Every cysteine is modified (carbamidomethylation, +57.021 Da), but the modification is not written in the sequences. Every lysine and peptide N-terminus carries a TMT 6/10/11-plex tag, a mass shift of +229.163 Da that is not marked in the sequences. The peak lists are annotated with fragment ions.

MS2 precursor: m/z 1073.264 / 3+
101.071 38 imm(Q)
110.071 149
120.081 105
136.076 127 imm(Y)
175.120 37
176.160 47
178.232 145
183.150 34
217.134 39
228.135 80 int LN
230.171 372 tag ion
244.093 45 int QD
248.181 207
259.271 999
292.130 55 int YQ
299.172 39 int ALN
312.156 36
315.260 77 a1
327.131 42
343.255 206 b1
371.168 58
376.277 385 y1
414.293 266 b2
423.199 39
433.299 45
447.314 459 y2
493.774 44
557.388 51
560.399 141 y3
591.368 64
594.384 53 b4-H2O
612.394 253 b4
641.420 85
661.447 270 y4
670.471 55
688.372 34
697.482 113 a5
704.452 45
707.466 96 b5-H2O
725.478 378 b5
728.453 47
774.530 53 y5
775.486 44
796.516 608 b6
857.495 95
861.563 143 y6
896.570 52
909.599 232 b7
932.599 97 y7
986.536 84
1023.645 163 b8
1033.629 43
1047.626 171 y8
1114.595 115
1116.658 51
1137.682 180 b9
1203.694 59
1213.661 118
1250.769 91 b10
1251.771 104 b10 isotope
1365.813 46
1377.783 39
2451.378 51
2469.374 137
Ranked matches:
1. IAPTIALNNLNADYQDTIDASLTIAK | 99%
Formula: C137[13C]8H239N33[15N]2O46
Cleavages seen: 17 of 25
Protein match: Putative ABC transporter substrate-binding lipoprotein YhfQ (yhfQ, C0SP94)
Measured neutral mass: 3216.770 Da
Order not shown by the fragments: P3-T4, N11-I18

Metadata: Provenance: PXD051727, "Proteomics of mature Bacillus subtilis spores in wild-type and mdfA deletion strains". The sample was sourced from Bacillus subtilis PY79. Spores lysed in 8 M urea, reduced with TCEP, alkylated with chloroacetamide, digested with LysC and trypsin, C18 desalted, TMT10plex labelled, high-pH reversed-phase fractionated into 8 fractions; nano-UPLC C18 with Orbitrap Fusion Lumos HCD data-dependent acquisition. Conditions of this sample: strain: PY79; material: mature spores; extract: high pH reversed-phase peptide fraction; fraction: 5. The peptides come from proteins digested with trypsin.